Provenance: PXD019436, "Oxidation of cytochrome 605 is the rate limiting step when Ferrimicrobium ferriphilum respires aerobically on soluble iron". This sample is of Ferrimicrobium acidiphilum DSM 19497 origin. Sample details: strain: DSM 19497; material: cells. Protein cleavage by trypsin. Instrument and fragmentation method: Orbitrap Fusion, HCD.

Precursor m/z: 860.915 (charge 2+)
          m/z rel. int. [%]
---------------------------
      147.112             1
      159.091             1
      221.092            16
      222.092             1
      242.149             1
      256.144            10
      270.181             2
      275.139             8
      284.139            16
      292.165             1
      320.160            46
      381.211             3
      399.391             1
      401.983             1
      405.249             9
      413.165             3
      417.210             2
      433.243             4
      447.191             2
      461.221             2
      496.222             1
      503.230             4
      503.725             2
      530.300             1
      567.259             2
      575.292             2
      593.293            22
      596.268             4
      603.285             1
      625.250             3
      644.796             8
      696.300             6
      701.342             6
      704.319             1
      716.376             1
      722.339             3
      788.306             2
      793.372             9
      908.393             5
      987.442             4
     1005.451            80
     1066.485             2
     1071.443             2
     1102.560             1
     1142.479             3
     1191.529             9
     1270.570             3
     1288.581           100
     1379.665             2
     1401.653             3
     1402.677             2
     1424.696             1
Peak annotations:
  147.112 y1
  159.091 W immonium
  221.092 b2
  256.144 internal-PW-CO
  270.181 internal-GVI
  284.139 internal-PW
  292.165 a3
  320.160 b3
  381.211 y3
  405.249 a4
  413.165 internal-PDAE
  433.243 b4
  496.222 internal-PWPD
  503.230 y9++
  530.300 b5
  567.259 internal-PWPDA
  593.293 y5
  596.268 y10++
  625.250 internal-PDAEPD
  644.796 y11++
  696.300 internal-PWPDAE
  701.342 y12++
  704.319 y6-H2O
  716.376 b6
  722.339 y6
  793.372 y7
  908.393 y8
  987.442 y9-H2O
  1005.451 y9
  1191.529 y10
  1270.570 y11-H2O
  1288.581 y11
  1401.653 y12
Proposed sequence: YGVIPWPDAEPDYAK (0.99)
Elemental formula: C82H113N17O24 | Theoretical neutral mass: 1719.8144 Da | Share of listed intensity explained: 91% | Bonds covered: 11 of 14 | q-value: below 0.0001 | Protein: Carboxymethylenebutenolidase (clcD1, A0A0D8FWP9) | Location: 135-149 | Protein's organism: Ferrimicrobium acidiphilum | Cleavage: one end was not made by the enzyme | Order taken from the database: Y1-G2, P11-D12, Y13-A14